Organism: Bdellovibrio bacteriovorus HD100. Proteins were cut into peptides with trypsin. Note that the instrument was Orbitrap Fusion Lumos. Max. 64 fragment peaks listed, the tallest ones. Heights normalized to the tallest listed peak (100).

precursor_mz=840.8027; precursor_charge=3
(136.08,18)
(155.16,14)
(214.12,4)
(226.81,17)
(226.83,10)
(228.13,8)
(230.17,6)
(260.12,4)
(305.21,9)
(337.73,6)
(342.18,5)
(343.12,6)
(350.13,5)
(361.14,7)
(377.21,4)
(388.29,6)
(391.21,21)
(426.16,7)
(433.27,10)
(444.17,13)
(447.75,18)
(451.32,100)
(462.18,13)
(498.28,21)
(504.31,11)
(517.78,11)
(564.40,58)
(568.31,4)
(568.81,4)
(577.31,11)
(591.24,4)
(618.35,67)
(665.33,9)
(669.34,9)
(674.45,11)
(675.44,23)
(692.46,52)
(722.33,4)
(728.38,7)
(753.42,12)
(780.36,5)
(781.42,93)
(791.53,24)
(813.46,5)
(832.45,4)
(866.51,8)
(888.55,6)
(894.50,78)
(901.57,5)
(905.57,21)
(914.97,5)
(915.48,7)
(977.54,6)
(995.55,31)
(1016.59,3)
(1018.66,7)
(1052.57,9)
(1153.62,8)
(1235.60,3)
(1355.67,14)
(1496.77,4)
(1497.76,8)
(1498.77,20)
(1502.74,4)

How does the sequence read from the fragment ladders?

At charge 3+, a precursor m/z of 840.8027 gives a neutral mass of 2519.386 Da.

Beginning at water plus a proton (19.018), read the y ions from the C-terminus:
y1 451.32: +432.30 = K(+304.21)
y2 564.40: +113.08 = L/I
y3 692.46: +128.06 = Q
y4 791.53: +99.07 = V
y5 905.57: +114.04 = N
y6 1018.66: +113.09 = L/I
From the final y ion to the whole peptide (MH+): 1501.73 = an unread stretch

Take a proton (1.007) as the start and read the b series from the N-terminus:
b? 433.27: +432.26 = possibly Q, or A + G, after taking off the terminal +304.21 (order not shown)
b? 504.31: +71.04 = A
b? 618.35: +114.04 = N
b? 781.42: +163.07 = Y
b? 894.50: +113.08 = L/I
b? 995.55: +101.05 = T
b? 1052.57: +57.02 = G
b? 1153.62: +101.05 = T
b? 1355.67: +202.05 = possibly D + S (order not shown)
b? 1502.74: +147.07 = F

What the steps support is <gap 432.26>ANYLTGT<gap 202.05>FLNVQLK(tmtpro); they leave the rest open. Each L may be isoleucine.

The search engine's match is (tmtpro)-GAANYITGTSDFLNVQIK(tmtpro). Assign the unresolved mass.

432.26 = (tmtpro)-GA (calculated 432.266)
202.05 = SD (calculated 202.059)
Its calculated mass is 2519.388 Da, and the precursor gives 2519.386.

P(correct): 99%
Labelled peaks: immonium Y at 136.08, NV internal at 214.12, LN internal at 228.13, TGT internal at 260.12, cleaved tag at 305.21, NVQ internal at 342.18, SDF internal at 350.13, GTSD internal at 361.14, b2 at 433.27, y1 at 451.32, b3 at 504.31, y2 at 564.40, b4 at 618.35, y3-H2O at 674.45, y3-NH3 at 675.44, y3 at 692.46, a5 at 753.42, b5 at 781.42, y4 at 791.53, a6 at 866.51, y5-NH3 at 888.55, b6 at 894.50, y5 at 905.57, b7-H2O at 977.54, b7 at 995.55, y6 at 1018.66, b8 at 1052.57, b9 at 1153.62, b11 at 1355.67, b12 at 1502.74